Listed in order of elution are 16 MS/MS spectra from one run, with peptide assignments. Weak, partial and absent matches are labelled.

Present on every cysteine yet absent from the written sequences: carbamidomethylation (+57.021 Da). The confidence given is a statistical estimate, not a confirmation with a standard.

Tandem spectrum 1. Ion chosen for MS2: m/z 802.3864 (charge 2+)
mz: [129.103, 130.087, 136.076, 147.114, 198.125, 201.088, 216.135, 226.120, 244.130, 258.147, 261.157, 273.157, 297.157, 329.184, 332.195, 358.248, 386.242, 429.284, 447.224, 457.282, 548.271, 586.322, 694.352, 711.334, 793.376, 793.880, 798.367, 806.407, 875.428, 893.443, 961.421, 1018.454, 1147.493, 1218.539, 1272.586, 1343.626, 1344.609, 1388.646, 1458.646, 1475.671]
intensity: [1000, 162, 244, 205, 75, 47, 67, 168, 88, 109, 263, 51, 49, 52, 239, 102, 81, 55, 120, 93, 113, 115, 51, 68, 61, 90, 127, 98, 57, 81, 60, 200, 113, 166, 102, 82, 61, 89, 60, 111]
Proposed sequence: KSGLAEGYSYTDANK
P(correct): 99%
Next best: -
Elemental formula: C69H106N18O26 | Precursor error: +3.5 ppm | Cleavages seen: 14 of 14 | Organism: Candida albicans | Observed mass: 1602.758 Da | Order not shown by the fragments: none
Assignments:
129.103: y1-H2O
130.087: y1-NH3
136.076: imm Y
147.114: y1
198.125: b2-H2O
201.088: int. AE
216.135: b2
244.130: y2-NH3
258.147: int. SGL
261.157: y2
273.157: b3
329.184: int. SGLA
332.195: y3
358.248: a4
386.242: b4
429.284: a5
447.224: y4
457.282: b5
548.271: y5
586.322: b6
711.334: y6
793.376: precursor-H2O(2+)
793.880: precursor-NH3(2+)
798.367: y7
806.407: b8
875.428: b9-H2O
893.443: b9
961.421: y8
1018.454: y9
1147.493: y10
1218.539: y11
1272.586: b12
1343.626: b13
1388.646: y13
1458.646: y14-NH3
1475.671: y14

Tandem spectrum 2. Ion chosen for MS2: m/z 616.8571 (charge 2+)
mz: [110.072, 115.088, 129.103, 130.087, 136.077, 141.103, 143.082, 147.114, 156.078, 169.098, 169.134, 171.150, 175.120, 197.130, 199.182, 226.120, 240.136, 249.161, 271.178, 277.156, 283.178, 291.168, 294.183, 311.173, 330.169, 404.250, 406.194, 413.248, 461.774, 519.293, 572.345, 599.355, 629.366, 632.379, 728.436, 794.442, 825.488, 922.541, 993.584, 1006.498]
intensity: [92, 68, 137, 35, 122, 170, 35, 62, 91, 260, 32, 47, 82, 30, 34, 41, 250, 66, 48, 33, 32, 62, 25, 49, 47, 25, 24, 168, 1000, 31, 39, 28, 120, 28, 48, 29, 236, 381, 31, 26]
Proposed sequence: AAPAPPVGPALGSK
P(correct): 99%
Next best: -
Elemental formula: C56H93N15O16 | Precursor error: +5.8 ppm | Cleavages seen: 10 of 13 | Organism: Candida albicans | Observed mass: 1231.700 Da | Order not shown by the fragments: P9-A10, G12-S13
Assignments:
115.088: a2
129.103: y1-H2O
130.087: y1-NH3
141.103: int. AP-CO
143.082: b2
147.114: y1
169.098: int. AP
169.134: int. PV-CO
197.130: int. PV
226.120: int. GPA
240.136: b3
283.178: a4
291.168: y3
294.183: int. PPV
311.173: b4
404.250: y4
413.248: y9(2+)
461.774: y10(2+)
519.293: int. PAPPVG
572.345: y6
629.366: y7
728.436: y8
825.488: y9
922.541: y10
993.584: y11

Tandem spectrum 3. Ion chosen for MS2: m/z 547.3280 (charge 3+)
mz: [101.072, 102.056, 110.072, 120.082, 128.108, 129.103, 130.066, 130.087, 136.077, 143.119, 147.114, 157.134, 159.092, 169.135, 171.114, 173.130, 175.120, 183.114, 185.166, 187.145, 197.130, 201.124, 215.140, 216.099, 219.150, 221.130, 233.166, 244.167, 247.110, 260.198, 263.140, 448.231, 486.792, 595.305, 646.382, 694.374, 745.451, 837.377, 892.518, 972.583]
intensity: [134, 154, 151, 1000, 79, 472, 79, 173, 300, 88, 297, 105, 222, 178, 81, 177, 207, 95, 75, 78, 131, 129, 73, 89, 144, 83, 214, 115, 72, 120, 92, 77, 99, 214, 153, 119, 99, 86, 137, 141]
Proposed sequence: IAPVSSIPSASEILKK
P(correct): 60%
Next best: -
Observed mass: 1638.962 Da
Assignments:
102.056: imm E
129.103: y1-H2O
130.087: y1-NH3
147.114: y1
157.134: a2
486.792: y9(2+)
972.583: y9

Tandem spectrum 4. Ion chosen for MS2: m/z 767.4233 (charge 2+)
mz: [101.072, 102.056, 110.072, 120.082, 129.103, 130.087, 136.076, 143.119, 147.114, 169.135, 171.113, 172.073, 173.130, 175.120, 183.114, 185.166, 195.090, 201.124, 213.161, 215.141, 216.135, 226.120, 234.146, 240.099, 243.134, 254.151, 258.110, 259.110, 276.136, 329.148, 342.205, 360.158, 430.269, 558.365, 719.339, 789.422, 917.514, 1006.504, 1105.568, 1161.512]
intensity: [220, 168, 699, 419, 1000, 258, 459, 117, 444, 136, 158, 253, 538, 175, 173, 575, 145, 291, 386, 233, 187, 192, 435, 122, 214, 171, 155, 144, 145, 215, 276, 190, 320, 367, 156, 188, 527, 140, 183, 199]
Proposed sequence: VIEFQPFDPVSKK
P(correct): 90%
Next best: -
Elemental formula: C73H112N16O20 | Precursor error: +5.3 ppm | Cleavages seen: 5 of 12 | Observed mass: 1532.832 Da | Order not shown by the fragments: V1-I2, F4-Q5, P6-D8, P9-K12
Assignments:
101.072: imm Q
102.056: imm E
120.082: imm F
129.103: y1-H2O
130.087: y1-NH3
147.114: y1
185.166: a2
213.161: b2
342.205: b3
360.158: int. PFD
558.365: y5
917.514: y8

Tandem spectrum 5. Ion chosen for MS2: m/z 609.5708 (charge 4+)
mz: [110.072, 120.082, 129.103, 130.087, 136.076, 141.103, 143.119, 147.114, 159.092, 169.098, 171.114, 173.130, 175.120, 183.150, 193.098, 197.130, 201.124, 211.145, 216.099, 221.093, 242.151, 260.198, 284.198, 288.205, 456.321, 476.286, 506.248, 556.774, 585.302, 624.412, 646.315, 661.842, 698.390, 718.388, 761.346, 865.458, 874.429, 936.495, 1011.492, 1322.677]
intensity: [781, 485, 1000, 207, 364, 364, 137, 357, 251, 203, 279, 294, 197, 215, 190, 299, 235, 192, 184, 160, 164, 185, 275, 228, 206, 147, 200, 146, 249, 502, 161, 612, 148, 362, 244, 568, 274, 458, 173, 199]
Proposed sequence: DKGGINITNTVPLTHLDNDEIR
P(correct): 90%
Next best: -
Elemental formula: C103H171N31O37 | Precursor error: +3.6 ppm | Cleavages seen: 10 of 21 | Organism: Candida albicans | Observed mass: 2434.254 Da | Order not shown by the fragments: D1-N6, T8-V11, P12-L13, N18-E20
Assignments:
110.072: imm H
175.120: y1
288.205: y2
506.248: y8(2+)
556.774: y9(2+)
585.302: b6
646.315: y5
661.842: y11(2+)
698.390: b7
761.346: y6
874.429: y7
1011.492: y8
1322.677: y11

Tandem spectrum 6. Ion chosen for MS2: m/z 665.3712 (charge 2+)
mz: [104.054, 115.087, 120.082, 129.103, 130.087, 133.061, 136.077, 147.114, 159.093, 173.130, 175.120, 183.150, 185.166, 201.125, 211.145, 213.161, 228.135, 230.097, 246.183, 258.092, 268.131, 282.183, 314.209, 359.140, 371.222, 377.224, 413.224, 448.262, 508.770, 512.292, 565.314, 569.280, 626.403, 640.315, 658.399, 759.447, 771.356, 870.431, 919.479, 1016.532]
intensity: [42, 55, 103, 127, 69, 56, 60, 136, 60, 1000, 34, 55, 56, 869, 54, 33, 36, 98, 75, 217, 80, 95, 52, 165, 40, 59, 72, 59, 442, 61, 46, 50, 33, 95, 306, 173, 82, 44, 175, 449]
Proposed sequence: SILPCTPLAMVK
P(correct): 99%
Next best: -
Elemental formula: C59H104N14O16S2 | Precursor error: +6.2 ppm | Cleavages seen: 9 of 11 | Organism: Candida albicans | Observed mass: 1328.728 Da | Order not shown by the fragments: S1-I2, P7-L8
Assignments:
104.054: imm M
129.103: y1-H2O
130.087: y1-NH3
147.114: y1
173.130: a2
183.150: int. LP-CO
201.125: b2
211.145: int. LP
230.097: int. PC-CO
246.183: y2
258.092: int. PC
282.183: int. PLA
314.209: b3
359.140: int. PCT
371.222: y7-H2O(2+)
377.224: y3
413.224: int. PLAM
448.262: y4
508.770: y9(2+)
512.292: int. PLAMV
565.314: y10(2+)
569.280: int. PCTPL
640.315: int. PCTPLA
658.399: y6
759.447: y7
919.479: y8
1016.532: y9

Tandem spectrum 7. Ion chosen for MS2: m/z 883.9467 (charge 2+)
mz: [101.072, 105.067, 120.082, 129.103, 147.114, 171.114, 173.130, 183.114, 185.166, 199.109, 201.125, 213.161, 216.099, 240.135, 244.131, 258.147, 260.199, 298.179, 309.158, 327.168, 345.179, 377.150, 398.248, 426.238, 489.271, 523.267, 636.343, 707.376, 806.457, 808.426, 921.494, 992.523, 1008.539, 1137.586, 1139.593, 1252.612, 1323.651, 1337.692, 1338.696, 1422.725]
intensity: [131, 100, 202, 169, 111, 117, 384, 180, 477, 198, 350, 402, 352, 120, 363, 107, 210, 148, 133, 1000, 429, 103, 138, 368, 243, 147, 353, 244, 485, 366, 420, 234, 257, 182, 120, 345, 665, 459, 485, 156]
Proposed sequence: SGVTVADESLTAFNDLK
P(correct): 99%
Next best: -
Elemental formula: C76H123N19O29 | Precursor error: +3.1 ppm | Cleavages seen: 12 of 16 | Organism: Candida albicans | Observed mass: 1765.879 Da | Order not shown by the fragments: S1-V3, S9-L10, N14-D15
Assignments:
120.082: imm F
129.103: y1-H2O
147.114: y1
171.114: int. VA
173.130: int. VT-CO
183.114: int. VT-H2O
201.125: int. VT
240.135: int. GVT-H2O
244.131: b3
258.147: int. GVT
260.199: y2
327.168: b4-H2O
345.179: b4
377.150: int. FND
426.238: b5-H2O
489.271: y4
636.343: y5
707.376: y6
808.426: y7
1008.539: y9
1137.586: y10
1252.612: y11
1323.651: y12
1422.725: y13

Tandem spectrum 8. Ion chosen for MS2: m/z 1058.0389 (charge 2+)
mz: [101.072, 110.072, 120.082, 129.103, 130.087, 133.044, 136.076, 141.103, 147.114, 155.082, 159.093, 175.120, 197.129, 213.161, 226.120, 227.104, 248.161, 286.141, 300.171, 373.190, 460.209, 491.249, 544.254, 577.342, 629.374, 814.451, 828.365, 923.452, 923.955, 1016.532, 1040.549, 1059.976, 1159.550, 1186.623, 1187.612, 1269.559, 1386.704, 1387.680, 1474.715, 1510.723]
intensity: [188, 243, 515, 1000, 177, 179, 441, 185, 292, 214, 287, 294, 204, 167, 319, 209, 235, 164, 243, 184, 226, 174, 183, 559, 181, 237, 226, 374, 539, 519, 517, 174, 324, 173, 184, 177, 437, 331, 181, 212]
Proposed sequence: LKVDGTDNIFALGDCTFTK
P(correct): 60%
Next best: -
Observed mass: 2114.063 Da
Assignments:
120.082: imm F
129.103: y1-H2O
130.087: y1-NH3
133.044: imm C(cam)
147.114: y1
248.161: y2
828.365: y7
1159.550: y10

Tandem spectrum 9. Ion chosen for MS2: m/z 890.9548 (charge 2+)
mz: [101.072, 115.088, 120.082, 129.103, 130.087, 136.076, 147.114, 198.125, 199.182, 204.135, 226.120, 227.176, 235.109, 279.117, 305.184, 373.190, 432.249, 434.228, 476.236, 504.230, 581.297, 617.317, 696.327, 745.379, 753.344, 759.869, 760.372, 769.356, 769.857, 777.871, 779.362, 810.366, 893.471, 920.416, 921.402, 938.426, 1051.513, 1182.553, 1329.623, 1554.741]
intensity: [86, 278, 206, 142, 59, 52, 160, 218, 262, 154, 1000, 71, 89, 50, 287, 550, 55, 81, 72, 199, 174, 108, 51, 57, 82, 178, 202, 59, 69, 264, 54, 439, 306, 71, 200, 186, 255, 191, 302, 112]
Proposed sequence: IIPQFMLQGGDFETGK
P(correct): 99%
Next best: -
Elemental formula: C81H125N19O24S | Precursor error: +4.8 ppm | Cleavages seen: 13 of 15 | Organism: Candida albicans | Observed mass: 1779.895 Da | Order not shown by the fragments: P3-Q4
Assignments:
101.072: imm Q
120.082: imm F
129.103: y1-H2O
130.087: y1-NH3
147.114: y1
198.125: int. PQ-CO
199.182: a2
204.135: y2
226.120: int. PQ
227.176: b2
279.117: int. FM
305.184: y3
373.190: int. PQF
434.228: y4
504.230: int. PQFM
581.297: y5
617.317: int. PQFML
696.327: y6
745.379: int. PQFMLQ
753.344: y7
769.356: y14-NH3(2+)
769.857: y14-NH3(2+) M+1
777.871: y14(2+)
810.366: y8
920.416: y9-H2O
921.402: y9-NH3
938.426: y9
1051.513: y10
1182.553: y11
1329.623: y12
1554.741: y14

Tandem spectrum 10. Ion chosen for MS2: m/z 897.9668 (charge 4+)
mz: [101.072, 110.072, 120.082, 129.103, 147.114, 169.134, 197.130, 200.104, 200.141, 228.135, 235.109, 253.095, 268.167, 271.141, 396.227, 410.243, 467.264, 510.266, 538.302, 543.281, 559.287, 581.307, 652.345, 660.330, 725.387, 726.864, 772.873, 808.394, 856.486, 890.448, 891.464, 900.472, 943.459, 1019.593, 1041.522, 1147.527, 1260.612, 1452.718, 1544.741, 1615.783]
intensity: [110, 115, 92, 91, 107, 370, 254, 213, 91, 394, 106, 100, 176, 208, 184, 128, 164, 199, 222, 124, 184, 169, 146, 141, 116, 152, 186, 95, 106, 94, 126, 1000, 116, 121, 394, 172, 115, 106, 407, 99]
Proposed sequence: LNISDISLPVGGAQAAPVAQAAPAEEEVKEEVEEK
P(correct): 90%
Next best: -
Elemental formula: C155H254N40O57 | Precursor error: +4.9 ppm | Cleavages seen: 9 of 34 | Organism: Candida albicans | Observed mass: 3587.838 Da | Order not shown by the fragments: L1-N2, I3-D5, I6-L8, P9-A16, P17-V18, A19-A21, P23-V28, K29-E34
Assignments:
101.072: imm Q
129.103: y1-H2O
147.114: y1
200.141: a2
228.135: b2
268.167: int. APV
271.141: int. AQA
396.227: int. PVAQ
410.243: b4-H2O
467.264: int. PVAQA
510.266: int. PVGGAQ
538.302: int. PVAQAA
543.281: b5
725.387: b7-H2O
772.873: y13(2+)
808.394: y14(2+)
856.486: b8
890.448: y7
943.459: y17(2+)
1041.522: y19(2+)
1260.612: y25-NH3(2+)
1544.741: y13
1615.783: y14

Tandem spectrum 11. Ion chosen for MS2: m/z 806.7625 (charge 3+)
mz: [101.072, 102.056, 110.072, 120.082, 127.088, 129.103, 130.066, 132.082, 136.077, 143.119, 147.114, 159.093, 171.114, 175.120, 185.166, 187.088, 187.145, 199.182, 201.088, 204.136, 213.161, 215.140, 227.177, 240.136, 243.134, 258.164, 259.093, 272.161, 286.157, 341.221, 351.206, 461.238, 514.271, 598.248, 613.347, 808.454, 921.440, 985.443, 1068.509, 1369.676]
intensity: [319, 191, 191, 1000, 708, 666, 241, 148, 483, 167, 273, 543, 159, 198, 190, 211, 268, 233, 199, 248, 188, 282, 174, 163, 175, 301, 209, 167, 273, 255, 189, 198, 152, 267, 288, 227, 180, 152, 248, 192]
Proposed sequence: VLQLINEPSAALLAHLSNDEDR
P(correct): 60%
Next best: -
Observed mass: 2417.266 Da
Assignments:
101.072: imm Q
102.056: imm E
110.072: imm H
175.120: y1
185.166: a2
213.161: b2
259.093: y4-NH3(2+)
341.221: b3
985.443: y8

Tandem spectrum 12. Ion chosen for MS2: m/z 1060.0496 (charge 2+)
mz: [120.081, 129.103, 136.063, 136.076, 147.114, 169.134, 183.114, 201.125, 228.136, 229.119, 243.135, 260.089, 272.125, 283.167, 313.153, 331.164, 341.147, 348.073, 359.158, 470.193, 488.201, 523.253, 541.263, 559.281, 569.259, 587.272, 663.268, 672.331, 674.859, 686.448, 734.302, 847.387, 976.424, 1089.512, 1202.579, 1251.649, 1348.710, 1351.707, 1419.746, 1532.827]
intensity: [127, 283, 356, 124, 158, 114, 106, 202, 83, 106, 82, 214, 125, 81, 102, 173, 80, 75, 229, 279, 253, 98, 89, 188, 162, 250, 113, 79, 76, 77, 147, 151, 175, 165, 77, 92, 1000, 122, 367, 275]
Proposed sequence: EVSDGVIAPGYSEEALELLK
P(correct): 90%
Next best: -
Elemental formula: C94H151N21O34 | Precursor error: +5.4 ppm | Cleavages seen: 8 of 19 | Organism: Candida albicans | Observed mass: 2118.085 Da | Order not shown by the fragments: E1-V2, S3-G5, G10-E14, A15-L19
Assignments:
129.103: y1-H2O
136.076: imm Y
147.114: y1
201.125: a2
229.119: b2
243.135: int. LE
260.089: int. SDG
272.125: int. DGV
359.158: int. VSDG
470.193: b5-H2O
488.201: b5
569.259: b6-H2O
587.272: b6
663.268: int. PGYSEE
674.859: y12(2+)
686.448: y6
1251.649: y11
1348.710: y12
1419.746: y13
1532.827: y14

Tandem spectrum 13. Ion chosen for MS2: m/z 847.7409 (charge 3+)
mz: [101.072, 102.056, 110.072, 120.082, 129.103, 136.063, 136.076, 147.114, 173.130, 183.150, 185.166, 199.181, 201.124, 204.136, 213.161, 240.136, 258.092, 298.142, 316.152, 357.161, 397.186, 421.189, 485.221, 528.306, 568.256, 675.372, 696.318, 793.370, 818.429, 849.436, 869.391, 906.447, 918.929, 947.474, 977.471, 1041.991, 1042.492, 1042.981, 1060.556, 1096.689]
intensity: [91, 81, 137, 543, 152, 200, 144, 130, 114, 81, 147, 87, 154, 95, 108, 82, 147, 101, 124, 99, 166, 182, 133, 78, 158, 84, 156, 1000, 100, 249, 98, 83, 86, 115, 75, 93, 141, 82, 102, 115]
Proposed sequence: VLDSLFPCVQGGTTCIPGAFGCGK
P(correct): 90%
Next best: -
Elemental formula: C110H173N29O34S3 | Precursor error: +5.8 ppm | Cleavages seen: 10 of 23 | Organism: Candida albicans | Observed mass: 2540.201 Da | Order not shown by the fragments: V1-L2, D3-L5, P7-C15, G18-A19, G21-C22
Assignments:
101.072: imm Q
120.082: imm F
129.103: y1-H2O
147.114: y1
173.130: int. SL-CO
185.166: a2
201.124: int. SL
204.136: y2
213.161: b2
258.092: int. PC
298.142: int. LDS-H2O
316.152: int. LDS
357.161: int. PCV
397.186: y8(2+)
421.189: y4
485.221: int. PCVQ
528.306: b5
568.256: y5
675.372: b6
696.318: y7
793.370: y8
906.447: y9

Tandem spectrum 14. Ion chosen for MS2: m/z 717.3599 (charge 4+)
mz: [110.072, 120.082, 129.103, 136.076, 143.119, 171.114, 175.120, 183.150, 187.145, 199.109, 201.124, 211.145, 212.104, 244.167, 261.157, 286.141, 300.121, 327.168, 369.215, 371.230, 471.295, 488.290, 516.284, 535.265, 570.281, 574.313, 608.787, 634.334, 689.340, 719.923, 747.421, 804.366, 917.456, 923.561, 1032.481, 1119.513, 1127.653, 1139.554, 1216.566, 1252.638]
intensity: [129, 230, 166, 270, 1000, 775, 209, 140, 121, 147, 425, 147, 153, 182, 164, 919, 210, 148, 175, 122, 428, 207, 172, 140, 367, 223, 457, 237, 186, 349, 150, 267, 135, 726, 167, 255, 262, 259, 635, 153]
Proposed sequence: GLDIPNVSHVINYDLPSDIDDYVHR
P(correct): 90%
Next best: -
Elemental formula: C127H192N34O42 | Precursor error: +6.0 ppm | Cleavages seen: 10 of 24 | Organism: Candida albicans | Observed mass: 2865.410 Da | Order not shown by the fragments: G1-L2, I4-L15, Y22-H24
Assignments:
110.072: imm H
136.076: imm Y
143.119: a2
171.114: b2
175.120: y1
183.150: int. IP-CO
211.145: int. IP
212.104: int. PN
286.141: b3
300.121: int. PSD
535.265: int. PNVSH
574.313: y4
608.787: y10(2+)
634.334: int. PNVSHV
689.340: y5
804.366: y6
917.456: y7
1032.481: y8
1119.513: y9
1216.566: y10

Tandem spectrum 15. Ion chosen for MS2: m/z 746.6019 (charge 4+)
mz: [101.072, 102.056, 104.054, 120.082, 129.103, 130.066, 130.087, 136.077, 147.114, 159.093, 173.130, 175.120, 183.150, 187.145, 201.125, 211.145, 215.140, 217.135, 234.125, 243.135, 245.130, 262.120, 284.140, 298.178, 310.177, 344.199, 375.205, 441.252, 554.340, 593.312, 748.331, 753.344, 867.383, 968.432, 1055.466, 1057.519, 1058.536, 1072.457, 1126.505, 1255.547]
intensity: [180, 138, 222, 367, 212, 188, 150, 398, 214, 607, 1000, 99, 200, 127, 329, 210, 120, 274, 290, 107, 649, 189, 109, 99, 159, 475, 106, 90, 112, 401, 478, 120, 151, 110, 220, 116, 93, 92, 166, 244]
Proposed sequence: TVPFVPISGWNGDNMIEASTNCPWYK
P(correct): 90%
Next best: -
Elemental formula: C135H195N33O40S2 | Precursor error: +3.5 ppm | Cleavages seen: 11 of 25 | Organism: Candida albicans | Observed mass: 2982.378 Da | Order not shown by the fragments: T1-V2, F4-I16, P23-W24
Assignments:
102.056: imm E
104.054: imm M
120.082: imm F
129.103: y1-H2O
130.087: y1-NH3
136.077: imm Y
147.114: y1
159.093: imm W
173.130: a2
183.150: int. PI-CO
201.125: b2
211.145: int. PI
215.140: int. IE-CO
217.135: int. PF-CO
243.135: int. IE
245.130: int. PF
284.140: int. PW
298.178: b3
310.177: y2
344.199: int. VPF
441.252: int. PFVP
554.340: int. PFVPI
593.312: y4
753.344: y5
867.383: y6
968.432: y7
1055.466: y8
1126.505: y9
1255.547: y10

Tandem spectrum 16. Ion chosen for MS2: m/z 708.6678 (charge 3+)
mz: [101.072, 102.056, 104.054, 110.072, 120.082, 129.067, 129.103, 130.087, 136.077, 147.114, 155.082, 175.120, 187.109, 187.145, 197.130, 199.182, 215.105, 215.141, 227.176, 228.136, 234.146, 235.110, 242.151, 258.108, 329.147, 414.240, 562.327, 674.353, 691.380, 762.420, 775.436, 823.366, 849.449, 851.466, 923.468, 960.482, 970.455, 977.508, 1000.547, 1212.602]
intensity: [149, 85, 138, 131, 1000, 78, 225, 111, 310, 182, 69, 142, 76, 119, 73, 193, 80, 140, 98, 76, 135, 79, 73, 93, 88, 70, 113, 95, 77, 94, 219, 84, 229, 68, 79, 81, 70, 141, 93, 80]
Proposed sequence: VDSNFFVDFMM(ox)GGVSAAVSK
P(correct): 55%
Next best: VDSNFFVDFM(ox)MGGVSAAVSK (confidence 30%)
Organism: Candida albicans | Observed mass: 2122.982 Da
Assignments for the first candidate:
104.054: imm M
120.082: imm F
129.103: y1-H2O
130.087: y1-NH3
147.114: y1
187.109: a2
215.105: b2
234.146: y2
242.151: int. AAV
562.327: y6
775.436: y9

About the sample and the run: Derived from Candida albicans. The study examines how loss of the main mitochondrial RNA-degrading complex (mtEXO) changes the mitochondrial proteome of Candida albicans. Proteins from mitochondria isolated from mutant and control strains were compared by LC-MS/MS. Sample conditions: material: isolated mitochondria; extract: FASP trypsin digest. Digestion protease: trypsin. The fragmentation method was HCD, and the measurements were made on LTQ Orbitrap Elite.